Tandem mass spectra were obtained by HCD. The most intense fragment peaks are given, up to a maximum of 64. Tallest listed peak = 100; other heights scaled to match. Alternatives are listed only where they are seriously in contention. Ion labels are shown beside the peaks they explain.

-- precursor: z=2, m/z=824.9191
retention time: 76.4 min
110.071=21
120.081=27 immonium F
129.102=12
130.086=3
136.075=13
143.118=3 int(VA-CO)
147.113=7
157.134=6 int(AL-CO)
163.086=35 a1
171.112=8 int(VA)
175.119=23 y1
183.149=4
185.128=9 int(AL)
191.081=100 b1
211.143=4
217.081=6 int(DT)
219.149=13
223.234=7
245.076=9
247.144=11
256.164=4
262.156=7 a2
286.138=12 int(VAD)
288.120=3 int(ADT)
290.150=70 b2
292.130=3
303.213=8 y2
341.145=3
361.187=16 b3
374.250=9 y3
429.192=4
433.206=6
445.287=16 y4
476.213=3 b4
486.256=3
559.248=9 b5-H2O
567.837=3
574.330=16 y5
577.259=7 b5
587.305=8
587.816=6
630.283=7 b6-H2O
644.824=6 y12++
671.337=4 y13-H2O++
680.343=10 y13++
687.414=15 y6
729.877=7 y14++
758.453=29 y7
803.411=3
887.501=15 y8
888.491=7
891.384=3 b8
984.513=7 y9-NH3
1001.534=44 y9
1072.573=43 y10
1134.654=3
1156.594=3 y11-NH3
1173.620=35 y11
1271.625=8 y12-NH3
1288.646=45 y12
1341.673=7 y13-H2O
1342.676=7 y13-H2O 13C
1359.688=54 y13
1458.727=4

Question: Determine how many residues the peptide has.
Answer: Residue count: 15.

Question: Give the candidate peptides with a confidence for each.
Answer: (+43.01)-FVADTANEALEAAKR - 0.99

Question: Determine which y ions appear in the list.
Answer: y1, y2, y3, y4, y5, y6, y7, y8, y9, y10, y11, y12, y13 and y14.

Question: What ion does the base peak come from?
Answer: m/z 191.081, ion b1, the first residue (F), charge 1+.